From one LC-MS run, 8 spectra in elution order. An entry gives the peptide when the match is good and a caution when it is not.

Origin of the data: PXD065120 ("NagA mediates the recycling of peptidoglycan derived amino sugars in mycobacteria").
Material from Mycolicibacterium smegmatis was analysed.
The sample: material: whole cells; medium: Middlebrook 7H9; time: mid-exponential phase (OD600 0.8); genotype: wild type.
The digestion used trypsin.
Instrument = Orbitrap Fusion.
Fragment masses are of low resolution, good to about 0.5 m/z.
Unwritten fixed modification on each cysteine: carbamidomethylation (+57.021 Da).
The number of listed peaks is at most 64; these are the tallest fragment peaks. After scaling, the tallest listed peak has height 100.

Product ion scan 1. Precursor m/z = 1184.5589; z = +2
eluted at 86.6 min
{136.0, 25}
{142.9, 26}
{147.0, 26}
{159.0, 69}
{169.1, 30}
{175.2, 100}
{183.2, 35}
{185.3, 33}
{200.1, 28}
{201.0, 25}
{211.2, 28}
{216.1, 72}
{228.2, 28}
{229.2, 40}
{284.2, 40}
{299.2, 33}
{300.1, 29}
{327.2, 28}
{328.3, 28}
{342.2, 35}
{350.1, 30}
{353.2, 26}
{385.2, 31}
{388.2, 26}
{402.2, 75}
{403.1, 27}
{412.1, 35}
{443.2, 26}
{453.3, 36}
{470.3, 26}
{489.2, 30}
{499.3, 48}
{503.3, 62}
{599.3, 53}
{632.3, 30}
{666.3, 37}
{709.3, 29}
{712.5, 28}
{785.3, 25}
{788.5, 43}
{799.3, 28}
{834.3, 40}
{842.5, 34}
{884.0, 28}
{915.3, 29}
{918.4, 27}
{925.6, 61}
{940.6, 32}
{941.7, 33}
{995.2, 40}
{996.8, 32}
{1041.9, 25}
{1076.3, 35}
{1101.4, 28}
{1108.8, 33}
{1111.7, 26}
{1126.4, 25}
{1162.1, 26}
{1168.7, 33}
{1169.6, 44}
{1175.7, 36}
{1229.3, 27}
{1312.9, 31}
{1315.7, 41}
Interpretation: TNWLNNFYFGGEHGVEGSIAR
P(correct): 0.99
Monoisotopic mass: 2367.1032 Da; Cleavages seen: 10 of 20; Species: Mycolicibacterium smegmatis; Order not fixed by the main ion series: T1-N2, L4-Y8, G11-E12, G14-V15, G17-A20
Annotation:
| m/z | ion |
|---|---|
| 136.0 | imm. Y |
| 159.0 | imm. W |
| 175.2 | y1+ |
| 216.1 | b2+ |
| 228.2 | y2-H2O+ |
| 385.2 | b3-NH3+ |
| 402.2 | b3+ |
| 403.1 | b3+ M+1 |
| 503.3 | y5+ |
| 632.3 | y6+ |
| 788.5 | y8+ |
| 918.4 | y17-H2O++ |
| 925.6 | y9+ |
| 1111.7 | y11+ |
| 1168.7 | y12+ |
| 1175.7 | prec-H2O++ |
| 1315.7 | y13+ |

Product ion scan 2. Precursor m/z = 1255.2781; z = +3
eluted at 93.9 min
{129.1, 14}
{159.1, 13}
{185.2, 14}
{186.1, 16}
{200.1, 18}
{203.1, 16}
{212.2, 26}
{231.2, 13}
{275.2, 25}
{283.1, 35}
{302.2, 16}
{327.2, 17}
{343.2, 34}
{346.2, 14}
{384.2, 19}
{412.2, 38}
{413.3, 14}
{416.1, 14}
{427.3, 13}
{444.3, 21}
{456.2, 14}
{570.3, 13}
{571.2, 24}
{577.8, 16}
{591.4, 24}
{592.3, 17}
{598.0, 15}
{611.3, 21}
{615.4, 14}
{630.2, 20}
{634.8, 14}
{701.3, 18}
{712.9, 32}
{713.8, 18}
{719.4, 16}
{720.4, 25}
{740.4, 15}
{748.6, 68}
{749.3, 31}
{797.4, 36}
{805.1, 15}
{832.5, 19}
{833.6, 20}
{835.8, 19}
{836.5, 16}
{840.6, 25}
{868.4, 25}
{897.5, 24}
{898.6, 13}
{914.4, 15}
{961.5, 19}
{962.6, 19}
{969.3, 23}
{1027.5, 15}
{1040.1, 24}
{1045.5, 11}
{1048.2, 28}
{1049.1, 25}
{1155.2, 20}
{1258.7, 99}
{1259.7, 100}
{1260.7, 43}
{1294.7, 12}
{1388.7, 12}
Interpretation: TEDGANITKDHIEAIANWDPNAEPSIEIQFTPAR
P(correct): 0.99
Monoisotopic mass: 3762.8125 Da; Cleavages seen: 16 of 33; Species: Mycolicibacterium smegmatis; Order not fixed by the main ion series: T1-E2, G4-I7, T8-D10, H11-E13, N17-D19, P20-E23, P24-I26, P32-R34
Annotation:
| m/z | ion |
|---|---|
| 159.1 | imm. W |
| 203.1 | a2+ |
| 231.2 | b2+ |
| 343.2 | y3+ |
| 346.2 | b3+ |
| 427.3 | y4-NH3+ |
| 444.3 | y4+ |
| 456.2 | b5-H2O+ |
| 570.3 | b6-H2O+ |
| 571.2 | b6-NH3+ |
| 591.4 | y5+ |
| 701.3 | b7+ |
| 712.9 | b13++ |
| 719.4 | y6+ |
| 748.6 | b14++ |
| 805.1 | b15++ |
| 832.5 | y7+ |
| 840.6 | b16++ |
| 897.5 | b17++ or b25+++ |
| 961.5 | y8+ |
| 1027.5 | b10-H2O+ |
| 1045.5 | b10+ |
| 1048.2 | b19++ |
| 1258.7 | y11+ |

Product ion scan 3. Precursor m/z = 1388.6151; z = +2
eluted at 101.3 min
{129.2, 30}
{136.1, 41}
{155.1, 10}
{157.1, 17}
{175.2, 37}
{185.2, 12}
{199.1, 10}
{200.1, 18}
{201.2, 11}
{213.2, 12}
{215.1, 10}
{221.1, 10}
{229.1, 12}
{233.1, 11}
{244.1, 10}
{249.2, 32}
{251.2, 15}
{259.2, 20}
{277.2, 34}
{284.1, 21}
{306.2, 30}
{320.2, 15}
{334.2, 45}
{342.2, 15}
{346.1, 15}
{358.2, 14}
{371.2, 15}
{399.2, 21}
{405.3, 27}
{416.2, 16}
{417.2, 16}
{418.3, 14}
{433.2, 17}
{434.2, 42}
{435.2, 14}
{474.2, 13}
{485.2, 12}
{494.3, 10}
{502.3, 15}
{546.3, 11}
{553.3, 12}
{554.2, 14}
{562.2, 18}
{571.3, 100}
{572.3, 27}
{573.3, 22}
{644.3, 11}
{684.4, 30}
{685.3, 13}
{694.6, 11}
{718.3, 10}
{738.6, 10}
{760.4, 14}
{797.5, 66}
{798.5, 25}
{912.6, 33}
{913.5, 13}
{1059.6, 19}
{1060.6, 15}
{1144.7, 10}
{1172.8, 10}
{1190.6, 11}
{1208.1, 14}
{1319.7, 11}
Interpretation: LYGVEESAYSNEDEMFDLIHQMR
P(correct): 0.99
Monoisotopic mass: 2775.2156 Da; Cleavages seen: 13 of 22; Species: Mycolicibacterium smegmatis; Order not fixed by the main ion series: L1-Y2, E6-D13, Q21-M22
Annotation:
| m/z | ion |
|---|---|
| 136.1 | imm. Y |
| 157.1 | y1-H2O+ |
| 175.2 | y1+ |
| 249.2 | a2+ |
| 259.2 | b2-H2O+ |
| 277.2 | b2+ |
| 306.2 | y2+ or a3+ |
| 334.2 | b3+ |
| 405.3 | a4+ |
| 417.2 | y3-NH3+ |
| 433.2 | b4+ |
| 434.2 | y3+ |
| 435.2 | y3+ M+1 |
| 553.3 | y4-H2O+ |
| 554.2 | y4-NH3+ |
| 562.2 | b5+ |
| 571.3 | y4+ |
| 572.3 | y4+ M+1 |
| 684.4 | y5+ |
| 685.3 | y5+ M+1 |
| 760.4 | b7-H2O+ |
| 797.5 | y6+ |
| 798.5 | y6+ M+1 |
| 912.6 | y7+ |
| 913.5 | y7+ M+1 |
| 1059.6 | y8+ |
| 1060.6 | y8+ M+1 |
| 1190.6 | y9+ |
| 1319.7 | y10+ |

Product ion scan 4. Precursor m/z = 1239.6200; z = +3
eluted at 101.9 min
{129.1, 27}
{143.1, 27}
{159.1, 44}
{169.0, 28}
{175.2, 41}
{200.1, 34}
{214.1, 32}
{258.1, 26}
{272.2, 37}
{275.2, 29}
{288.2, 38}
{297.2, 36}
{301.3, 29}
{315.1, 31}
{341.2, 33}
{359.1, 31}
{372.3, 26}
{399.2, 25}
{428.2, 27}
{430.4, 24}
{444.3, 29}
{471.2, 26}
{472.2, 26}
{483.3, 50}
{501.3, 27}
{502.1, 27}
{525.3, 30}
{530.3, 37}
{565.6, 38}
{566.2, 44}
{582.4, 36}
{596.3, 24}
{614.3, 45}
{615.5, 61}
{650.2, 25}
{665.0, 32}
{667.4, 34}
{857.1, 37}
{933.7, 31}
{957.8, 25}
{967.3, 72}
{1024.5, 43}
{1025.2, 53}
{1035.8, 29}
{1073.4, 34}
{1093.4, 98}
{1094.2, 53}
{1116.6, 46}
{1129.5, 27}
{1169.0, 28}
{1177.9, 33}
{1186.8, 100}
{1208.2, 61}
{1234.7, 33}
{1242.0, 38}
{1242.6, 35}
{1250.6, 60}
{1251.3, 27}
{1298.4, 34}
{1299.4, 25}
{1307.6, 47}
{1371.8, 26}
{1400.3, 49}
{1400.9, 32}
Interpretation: AAATGELASFGELQWHDGYAVTIVVAAENYPGRPR
P(correct): 0.99
Monoisotopic mass: 3715.8383 Da; Cleavages seen: 19 of 34; Species: Mycolicibacterium smegmatis; Order not fixed by the main ion series: A8-F10, G11-L13, Q14-W15, G18-Y19, A20-V24, V25-A26, A27-E28, N29-Y30, P31-G32
Annotation:
| m/z | ion |
|---|---|
| 143.1 | b2+ |
| 159.1 | imm. W |
| 175.2 | y1+ |
| 214.1 | b3+ |
| 272.2 | y2+ |
| 297.2 | b4-H2O+ |
| 315.1 | b4+ |
| 372.3 | b5+ |
| 428.2 | y3+ |
| 430.4 | y7++ |
| 501.3 | b6+ |
| 530.3 | y9++ |
| 582.4 | y5+ |
| 596.3 | b7-H2O+ |
| 614.3 | b7+ |
| 615.5 | y11++ |
| 857.1 | y16++ |
| 933.7 | y25+++ |
| 967.3 | y18++ |
| 1024.5 | y19++ |
| 1093.4 | y20++ |
| 1169.0 | y32+++ |
| 1250.6 | y22++ |

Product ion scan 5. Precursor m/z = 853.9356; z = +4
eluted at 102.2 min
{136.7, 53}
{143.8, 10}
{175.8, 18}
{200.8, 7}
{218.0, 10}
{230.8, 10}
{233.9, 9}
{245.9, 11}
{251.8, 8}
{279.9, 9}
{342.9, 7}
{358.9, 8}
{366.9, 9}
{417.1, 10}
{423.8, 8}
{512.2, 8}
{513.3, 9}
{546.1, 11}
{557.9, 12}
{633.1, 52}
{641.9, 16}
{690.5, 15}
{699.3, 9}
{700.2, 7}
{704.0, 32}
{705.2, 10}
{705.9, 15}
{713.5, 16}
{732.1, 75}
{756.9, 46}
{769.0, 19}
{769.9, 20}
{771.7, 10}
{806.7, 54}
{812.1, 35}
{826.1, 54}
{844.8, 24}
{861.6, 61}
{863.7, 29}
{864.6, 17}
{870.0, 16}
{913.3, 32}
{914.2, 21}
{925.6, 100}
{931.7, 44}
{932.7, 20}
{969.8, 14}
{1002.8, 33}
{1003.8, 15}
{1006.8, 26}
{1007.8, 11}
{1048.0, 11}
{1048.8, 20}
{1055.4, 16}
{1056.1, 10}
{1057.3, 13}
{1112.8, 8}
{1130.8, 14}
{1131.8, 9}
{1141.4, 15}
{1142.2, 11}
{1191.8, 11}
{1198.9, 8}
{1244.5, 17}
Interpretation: GLPPFLADDPGVDSGHMIAQYTQASIVSELKR
P(correct): 0.60
Annotation:
| m/z | ion |
|---|---|
| 512.2 | b5+ |
| 713.5 | y6-H2O+ |
| 844.8 | y7+ |
| 931.7 | y8+ |
| 932.7 | y8+ M+1 |
| 1002.8 | y9+ |
| 1003.8 | y9+ M+1 |
| 1112.8 | y10-H2O+ |
| 1130.8 | y10+ |
| 1131.8 | y10+ M+1 |
| 1244.5 | y23++ |

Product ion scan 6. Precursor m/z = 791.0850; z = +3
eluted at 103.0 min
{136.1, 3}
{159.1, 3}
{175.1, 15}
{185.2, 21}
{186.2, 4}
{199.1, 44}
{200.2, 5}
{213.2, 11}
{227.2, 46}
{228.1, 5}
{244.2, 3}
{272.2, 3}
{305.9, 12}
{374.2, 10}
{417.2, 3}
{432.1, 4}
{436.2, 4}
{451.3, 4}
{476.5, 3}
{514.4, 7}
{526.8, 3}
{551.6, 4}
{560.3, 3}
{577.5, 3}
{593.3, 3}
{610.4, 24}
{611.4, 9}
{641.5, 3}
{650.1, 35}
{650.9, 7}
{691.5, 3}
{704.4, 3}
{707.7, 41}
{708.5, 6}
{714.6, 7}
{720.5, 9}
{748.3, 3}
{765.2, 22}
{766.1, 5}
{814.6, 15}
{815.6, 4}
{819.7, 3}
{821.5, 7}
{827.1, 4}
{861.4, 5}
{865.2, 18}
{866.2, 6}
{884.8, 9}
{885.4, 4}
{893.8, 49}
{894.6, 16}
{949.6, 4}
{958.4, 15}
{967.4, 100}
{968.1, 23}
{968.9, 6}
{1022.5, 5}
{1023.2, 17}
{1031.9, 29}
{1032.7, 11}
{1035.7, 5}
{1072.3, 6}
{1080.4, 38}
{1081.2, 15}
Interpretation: VLPEFGTVDDFVTLLDAAHRR
P(correct): 0.99
Monoisotopic mass: 2370.2332 Da; Cleavages seen: 12 of 20; Species: Mycolicibacterium smegmatis; Order not fixed by the main ion series: V1-L2, F11-T13, L14-D16, A17-R20
Annotation:
| m/z | ion |
|---|---|
| 175.1 | y1+ |
| 185.2 | a2+ |
| 213.2 | b2+ |
| 305.9 | y5++ |
| 451.3 | y3-NH3+ |
| 476.5 | y8++ |
| 593.3 | y5-NH3+ |
| 610.4 | y5+ |
| 611.4 | y5+ M+1 |
| 650.1 | y11++ |
| 707.7 | y12++ |
| 720.5 | y19+++ |
| 765.2 | y13++ |
| 814.6 | y14++ |
| 821.5 | y7-NH3+ |
| 865.2 | y15++ |
| 884.8 | y16-H2O++ |
| 893.8 | y16++ |
| 958.4 | b9+ |
| 967.4 | y17++ |
| 1031.9 | y18++ |
| 1035.7 | y9-NH3+ |
| 1080.4 | y19++ |

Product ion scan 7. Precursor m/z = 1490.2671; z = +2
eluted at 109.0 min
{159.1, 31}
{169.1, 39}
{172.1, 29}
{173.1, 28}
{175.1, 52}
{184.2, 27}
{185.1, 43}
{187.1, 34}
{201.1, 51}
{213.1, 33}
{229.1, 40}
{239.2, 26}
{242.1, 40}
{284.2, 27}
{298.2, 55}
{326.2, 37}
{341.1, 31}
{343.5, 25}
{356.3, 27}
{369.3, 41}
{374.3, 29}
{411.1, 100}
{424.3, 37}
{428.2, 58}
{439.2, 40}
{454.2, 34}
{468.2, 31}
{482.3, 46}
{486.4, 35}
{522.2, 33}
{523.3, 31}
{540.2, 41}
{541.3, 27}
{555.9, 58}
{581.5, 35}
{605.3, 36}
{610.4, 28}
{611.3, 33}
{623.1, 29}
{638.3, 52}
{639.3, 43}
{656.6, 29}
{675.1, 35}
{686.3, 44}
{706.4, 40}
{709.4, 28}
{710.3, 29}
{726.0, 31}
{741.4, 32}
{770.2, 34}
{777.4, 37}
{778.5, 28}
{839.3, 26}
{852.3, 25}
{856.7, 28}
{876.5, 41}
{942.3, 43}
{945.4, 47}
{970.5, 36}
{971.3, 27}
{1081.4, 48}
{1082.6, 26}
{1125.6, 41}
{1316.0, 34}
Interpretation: EAGNGQVAELAPGGPDSIVDLLVATGLSNSK
P(correct): 0.90
Monoisotopic mass: 2978.5197 Da; Cleavages seen: 7 of 30; Species: Mycolicibacterium smegmatis; Order not fixed by the main ion series: E1-A2, G3-V7, A8-A11, P12-L22, G26-K31
Annotation:
| m/z | ion |
|---|---|
| 201.1 | b2+ |
| 411.1 | b5-H2O+ |
| 540.2 | b6-NH3+ |
| 605.3 | y6+ |
| 638.3 | b7-H2O+ |
| 656.6 | b7+ |
| 706.4 | y7+ |
| 709.4 | b8-H2O+ |
| 710.3 | b8-NH3+ |
| 777.4 | y8+ |
| 839.3 | b9-NH3+ |
| 876.5 | y9+ |
| 970.5 | y20++ |

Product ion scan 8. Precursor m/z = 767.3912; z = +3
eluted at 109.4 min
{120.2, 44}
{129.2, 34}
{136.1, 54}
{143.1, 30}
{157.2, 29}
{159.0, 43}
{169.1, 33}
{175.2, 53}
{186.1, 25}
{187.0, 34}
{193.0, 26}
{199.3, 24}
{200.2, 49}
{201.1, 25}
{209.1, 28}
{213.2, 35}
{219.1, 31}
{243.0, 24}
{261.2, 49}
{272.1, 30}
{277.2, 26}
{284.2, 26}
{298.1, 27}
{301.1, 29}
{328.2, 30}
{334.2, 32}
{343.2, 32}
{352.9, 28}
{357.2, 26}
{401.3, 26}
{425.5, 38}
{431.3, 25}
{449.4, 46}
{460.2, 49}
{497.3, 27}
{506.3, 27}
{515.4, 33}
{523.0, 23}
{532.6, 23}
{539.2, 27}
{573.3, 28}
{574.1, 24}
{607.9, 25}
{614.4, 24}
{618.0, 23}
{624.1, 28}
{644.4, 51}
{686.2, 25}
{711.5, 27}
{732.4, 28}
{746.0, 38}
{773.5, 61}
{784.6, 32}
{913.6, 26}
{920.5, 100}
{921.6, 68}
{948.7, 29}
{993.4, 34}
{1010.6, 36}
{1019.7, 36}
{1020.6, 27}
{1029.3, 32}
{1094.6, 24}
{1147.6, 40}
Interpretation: MGISTVASYTAAQVFEAIGLDR
P(correct): 0.90
Monoisotopic mass: 2299.1518 Da; Cleavages seen: 9 of 21; Species: Mycolicibacterium smegmatis; Order not fixed by the main ion series: M1-T10, G19-D21
Annotation:
| m/z | ion |
|---|---|
| 120.2 | imm. F |
| 136.1 | imm. Y |
| 157.2 | y1-H2O+ |
| 175.2 | y1+ |
| 284.2 | b3-H2O+ |
| 460.2 | y4+ |
| 506.3 | b10++ |
| 573.3 | y5+ |
| 644.4 | y6+ |
| 773.5 | y7+ |
| 920.5 | y8+ |
| 921.6 | y8+ M+1 |
| 1019.7 | y9+ |
| 1020.6 | y9+ M+1 |
| 1147.6 | y10+ |